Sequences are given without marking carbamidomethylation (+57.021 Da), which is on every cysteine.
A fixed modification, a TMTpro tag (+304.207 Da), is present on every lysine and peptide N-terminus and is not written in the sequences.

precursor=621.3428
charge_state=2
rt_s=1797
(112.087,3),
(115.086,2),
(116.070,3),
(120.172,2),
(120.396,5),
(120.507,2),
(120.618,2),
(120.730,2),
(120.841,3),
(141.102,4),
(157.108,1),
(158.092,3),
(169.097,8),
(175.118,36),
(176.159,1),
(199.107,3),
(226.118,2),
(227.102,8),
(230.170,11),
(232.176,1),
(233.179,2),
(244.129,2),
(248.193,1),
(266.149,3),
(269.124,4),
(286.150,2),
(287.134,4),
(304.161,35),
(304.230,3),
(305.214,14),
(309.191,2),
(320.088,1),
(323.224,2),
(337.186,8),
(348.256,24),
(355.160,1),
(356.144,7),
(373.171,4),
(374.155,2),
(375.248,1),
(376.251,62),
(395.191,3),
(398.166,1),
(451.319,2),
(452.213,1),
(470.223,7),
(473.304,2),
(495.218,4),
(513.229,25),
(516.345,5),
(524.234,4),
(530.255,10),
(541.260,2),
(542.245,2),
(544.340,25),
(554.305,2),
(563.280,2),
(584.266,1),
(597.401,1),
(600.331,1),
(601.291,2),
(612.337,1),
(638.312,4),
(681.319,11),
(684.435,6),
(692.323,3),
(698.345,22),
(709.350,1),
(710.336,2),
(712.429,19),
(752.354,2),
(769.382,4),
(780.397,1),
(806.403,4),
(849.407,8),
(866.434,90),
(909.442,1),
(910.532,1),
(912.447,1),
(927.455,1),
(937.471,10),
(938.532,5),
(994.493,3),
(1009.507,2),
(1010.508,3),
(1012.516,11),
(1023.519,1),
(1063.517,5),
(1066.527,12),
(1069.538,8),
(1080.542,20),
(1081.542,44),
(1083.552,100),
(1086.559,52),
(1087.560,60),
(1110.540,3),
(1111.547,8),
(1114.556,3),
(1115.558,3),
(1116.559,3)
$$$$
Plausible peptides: {"APAPAPEER": "confident, 99%"}
PTMs: only the fixed ones
Chemical formula: C48[13C]7H89N13[15N]2O17
Calculated monoisotopic mass: 1240.6736 Da
Precursor mass error: -2.1 ppm
Matched intensity: 51%
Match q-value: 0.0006
Precursor neutral mass: 1240.671 Da
Order not fixed by the main ion series: P6-E7
Ions assigned: 112.09 (immonium R-NH3); 141.10 (internal PA-CO); 157.11 (y1-H2O); 158.09 (y1-NH3); 169.10 (internal PA); 175.12 (y1); 199.11 (internal PE-CO); 227.10 (internal PE); 266.15 (internal PAP); 286.15 (y2-H2O); 287.13 (y2-NH3); 304.16 (y2); 305.21 (tag ion); 337.19 (internal PAPA); 348.26 (a1); 356.14 (internal PEE); 376.25 (b1); 395.19 (internal PAPE); 473.30 (b2); 513.23 (y4-NH3); 516.35 (a3); 524.23 (internal PAPEE); 530.26 (y4); 544.34 (b3); 563.28 (internal PAPAPE); 584.27 (y5-NH3); 601.29 (y5); 612.34 (p-H2O²⁺); 681.32 (y6-NH3); 684.44 (a5); 698.35 (y6); 712.43 (b5); 752.35 (y7-NH3); 769.38 (y7); 849.41 (y8-NH3); 866.43 (y8); 910.53 (a7); 938.53 (b7)

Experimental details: Taxonomy: Homo sapiens. The enzyme used for digestion was trypsin. Peptides were fragmented with HCD and the spectra were recorded on Orbitrap Exploris 480.